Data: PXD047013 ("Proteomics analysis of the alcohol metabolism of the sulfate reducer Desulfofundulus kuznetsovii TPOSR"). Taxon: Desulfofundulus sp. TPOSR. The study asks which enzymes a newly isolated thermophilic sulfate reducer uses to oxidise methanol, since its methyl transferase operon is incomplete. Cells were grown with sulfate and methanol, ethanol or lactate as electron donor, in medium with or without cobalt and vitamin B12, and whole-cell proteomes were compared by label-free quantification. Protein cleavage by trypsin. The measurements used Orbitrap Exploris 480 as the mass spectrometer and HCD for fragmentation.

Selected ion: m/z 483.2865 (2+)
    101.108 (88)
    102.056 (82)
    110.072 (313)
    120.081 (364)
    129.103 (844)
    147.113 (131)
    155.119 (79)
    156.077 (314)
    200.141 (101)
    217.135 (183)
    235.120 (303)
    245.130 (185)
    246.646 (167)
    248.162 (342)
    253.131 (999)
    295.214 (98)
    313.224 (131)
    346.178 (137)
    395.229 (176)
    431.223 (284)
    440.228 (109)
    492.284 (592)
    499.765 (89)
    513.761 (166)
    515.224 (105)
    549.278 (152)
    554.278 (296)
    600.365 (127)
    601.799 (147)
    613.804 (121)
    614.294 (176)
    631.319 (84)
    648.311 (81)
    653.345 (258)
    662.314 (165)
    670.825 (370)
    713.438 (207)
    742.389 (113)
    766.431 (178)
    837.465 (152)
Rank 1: KAIVGMLPH, probability 99%
Elemental formula: C44H76N12O10S; Calculated mass: 964.5528 Da; Error: +5.8 ppm; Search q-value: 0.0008; Source protein: Large ribosomal subunit protein uL13 (rplM, A0A1M6GB11)
Labelled peaks:
    101.108 (88) a1
    102.056 (82) ?
    110.072 (313) immonium H
    120.081 (364) ?
    129.103 (844) ?
    147.113 (131) ?
    155.119 (79) ?
    156.077 (314) y1
    200.141 (101) b2
    217.135 (183) ?
    235.120 (303) y2-H2O
    245.130 (185) ?
    246.646 (167) ?
    248.162 (342) ?
    253.131 (999) y2
    295.214 (98) b3-H2O
    313.224 (131) b3
    346.178 (137) ?
    395.229 (176) ?
    431.223 (284) ?
    440.228 (109) ?
    492.284 (592) ?
    499.765 (89) ?
    513.761 (166) ?
    515.224 (105) ?
    549.278 (152) ?
    554.278 (296) y5
    600.365 (127) ?
    601.799 (147) ?
    613.804 (121) ?
    614.294 (176) ?
    631.319 (84) ?
    648.311 (81) ?
    653.345 (258) y6
    662.314 (165) ?
    670.825 (370) ?
    713.438 (207) b7
    742.389 (113) ?
    766.431 (178) y7
    837.465 (152) y8